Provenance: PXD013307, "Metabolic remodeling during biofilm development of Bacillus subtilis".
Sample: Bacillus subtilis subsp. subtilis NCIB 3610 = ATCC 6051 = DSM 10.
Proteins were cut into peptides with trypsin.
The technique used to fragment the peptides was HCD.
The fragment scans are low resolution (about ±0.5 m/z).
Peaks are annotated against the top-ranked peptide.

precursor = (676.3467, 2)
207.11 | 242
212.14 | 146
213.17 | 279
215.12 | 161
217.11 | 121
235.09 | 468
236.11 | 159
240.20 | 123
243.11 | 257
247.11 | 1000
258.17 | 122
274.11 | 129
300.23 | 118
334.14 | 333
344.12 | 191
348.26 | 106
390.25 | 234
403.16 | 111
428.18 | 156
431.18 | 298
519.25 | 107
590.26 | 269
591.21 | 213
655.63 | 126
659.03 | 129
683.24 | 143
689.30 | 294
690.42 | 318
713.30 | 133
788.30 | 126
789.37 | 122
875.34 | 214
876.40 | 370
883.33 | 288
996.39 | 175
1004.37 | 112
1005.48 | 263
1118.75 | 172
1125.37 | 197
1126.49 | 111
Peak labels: 390.25 [y4]; 519.25 [y5 +E]; 590.26 [y6 +A]; 689.30 [y7 +V]; 788.30 [y8 +V]; 875.34 [y9 +S]; 1004.37 [y10 +E]; 235.09 [b2 +YA]; 348.26 [b3 +L]; 215.12 [y2-17]; 217.11 [b2-18]; 207.11 [a2]
ID: YALESVVAEGTGR (99%)
Modified residues: none
Molecular formula: C58H94N16O21
Backbone bonds with an ion: 8 of 12
Species: Bacillus subtilis
Measured neutral mass: 1350.679 Da